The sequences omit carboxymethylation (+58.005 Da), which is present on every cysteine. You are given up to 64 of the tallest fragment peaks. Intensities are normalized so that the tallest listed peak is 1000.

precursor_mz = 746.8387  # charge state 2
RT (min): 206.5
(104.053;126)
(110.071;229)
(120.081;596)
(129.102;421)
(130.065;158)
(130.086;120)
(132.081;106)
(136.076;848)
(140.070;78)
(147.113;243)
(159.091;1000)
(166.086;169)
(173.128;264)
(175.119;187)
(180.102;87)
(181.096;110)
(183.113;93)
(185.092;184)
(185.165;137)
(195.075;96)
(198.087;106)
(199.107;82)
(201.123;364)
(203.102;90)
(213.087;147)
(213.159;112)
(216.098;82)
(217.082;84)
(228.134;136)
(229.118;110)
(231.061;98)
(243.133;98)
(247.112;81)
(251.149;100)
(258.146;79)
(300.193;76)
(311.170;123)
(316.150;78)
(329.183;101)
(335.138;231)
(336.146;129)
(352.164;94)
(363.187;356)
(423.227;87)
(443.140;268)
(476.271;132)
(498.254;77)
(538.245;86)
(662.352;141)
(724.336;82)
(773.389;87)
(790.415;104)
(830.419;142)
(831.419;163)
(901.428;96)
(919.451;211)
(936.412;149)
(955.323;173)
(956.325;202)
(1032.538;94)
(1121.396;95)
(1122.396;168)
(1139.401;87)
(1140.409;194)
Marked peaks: y1 +K at 147.113; y3 +SE at 363.187; y4 +I at 476.271; y5 +W at 662.352; y6 +Q at 790.415; y7 +E at 919.451; y8 +L at 1032.538; y1-H2O at 129.102; y1-NH3 at 130.086; y2-H2O at 258.146; y6-NH3 at 773.389; b2-H2O at 213.087; b4-H2O at 443.140; a2 at 203.102; imm. W at 159.091
Candidate sequences:
  ETDDLEQWISEK | probable, 90%
Modifications: none; Monoisotopic mass: 1491.6729 Da; Cleavages seen: 7 of 11; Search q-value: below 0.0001; Protein: Spectrin beta chain (SPTB, A0A8I3WYQ4); Taxon: Callithrix jacchus

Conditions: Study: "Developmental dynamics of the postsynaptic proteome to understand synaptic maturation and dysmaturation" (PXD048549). The study covers Callithrix jacchus and Mus musculus. Sample conditions: health: normal; time: adult; extract: postsynaptic density fraction. Protease for the digest: trypsin. Data were collected with HCD fragmentation on Q Exactive HF-X.